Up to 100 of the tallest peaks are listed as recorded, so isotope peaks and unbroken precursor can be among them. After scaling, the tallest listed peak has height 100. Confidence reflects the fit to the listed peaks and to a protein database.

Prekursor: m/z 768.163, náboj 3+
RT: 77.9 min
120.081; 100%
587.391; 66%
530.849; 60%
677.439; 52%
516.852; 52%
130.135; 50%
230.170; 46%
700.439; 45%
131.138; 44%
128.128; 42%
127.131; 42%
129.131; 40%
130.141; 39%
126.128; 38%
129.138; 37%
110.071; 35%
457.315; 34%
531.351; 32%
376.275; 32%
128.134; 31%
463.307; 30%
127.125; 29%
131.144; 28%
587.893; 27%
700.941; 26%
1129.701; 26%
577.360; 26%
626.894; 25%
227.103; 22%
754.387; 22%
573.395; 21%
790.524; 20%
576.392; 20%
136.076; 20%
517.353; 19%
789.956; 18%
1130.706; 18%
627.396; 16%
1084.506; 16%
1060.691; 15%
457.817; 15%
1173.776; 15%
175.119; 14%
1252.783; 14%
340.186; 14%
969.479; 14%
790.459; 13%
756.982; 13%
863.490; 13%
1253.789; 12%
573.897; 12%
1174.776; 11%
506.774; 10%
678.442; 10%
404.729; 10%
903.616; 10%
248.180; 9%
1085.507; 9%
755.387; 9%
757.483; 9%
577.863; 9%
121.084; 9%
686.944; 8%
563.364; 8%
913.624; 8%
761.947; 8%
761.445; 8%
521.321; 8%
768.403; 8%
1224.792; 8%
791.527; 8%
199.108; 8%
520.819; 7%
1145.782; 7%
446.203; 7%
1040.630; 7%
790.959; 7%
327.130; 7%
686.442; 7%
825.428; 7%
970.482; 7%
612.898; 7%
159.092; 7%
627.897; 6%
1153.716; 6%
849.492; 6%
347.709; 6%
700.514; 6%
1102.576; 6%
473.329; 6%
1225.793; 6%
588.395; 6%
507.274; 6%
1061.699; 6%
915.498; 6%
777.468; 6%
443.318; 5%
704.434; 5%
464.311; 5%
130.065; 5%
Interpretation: [TMT6plex]-LK[TMT6plex]VNFLPEIITLSK[TMT6plex]
Confidence: 99%
Modified residues: a TMT 6/10/11-plex tag on the N-terminus, a TMT 6/10/11-plex tag on K2 and a TMT 6/10/11-plex tag on K14 | Backbone bonds with an ion: 10 of 13 | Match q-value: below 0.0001 | Protein match: Cytoplasmic dynein 1 heavy chain 1 (Dync1h1, Q9JHU4) | Species: Mus musculus
Peak assignments:
immonium F 120.081
b6++ 587.391
b5++ 530.849
y4+ 677.439
reporter 130.135
cleaved tag 230.170
b8++ 700.439
reporter 131.138
reporter 128.128
reporter 127.131
reporter 129.131
reporter 130.141
reporter 126.128
reporter 129.138
b4++ 457.315
b5++ isotope 531.351
y1+ 376.275
reporter 128.134
y2+ 463.307
reporter 127.125
reporter 131.144
b6++ isotope 587.893
b8++ isotope 700.941
y8+ 1129.701
int. PE 227.103
y5+ 790.524
y3+ 576.392
y8+ isotope 1130.706
b5+ 1060.691
b4++ isotope 457.817
b6+ 1173.776
int. LPE 340.186
b9++ 756.982
b6+ isotope 1174.776
y4+ isotope 678.442
y6+ 903.616
b9++ isotope 757.483
immonium F isotope 121.084
b4+ 913.624
y5+ isotope 791.527
int. PE-CO 199.108
a6+ 1145.782
y9-H2O++ 612.898
b2+ 700.514
b6++ 2nd isotope 588.395
b5+ isotope 1061.699
y2+ isotope 464.311

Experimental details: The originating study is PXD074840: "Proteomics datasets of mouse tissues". Material from Mus musculus was analysed. Experimental condition: strain: C57BL/6N; sex: male and female mixed in TMT set. Proteins were subjected to digestion with trypsin. Run on Orbitrap Exploris 240, fragmented with HCD.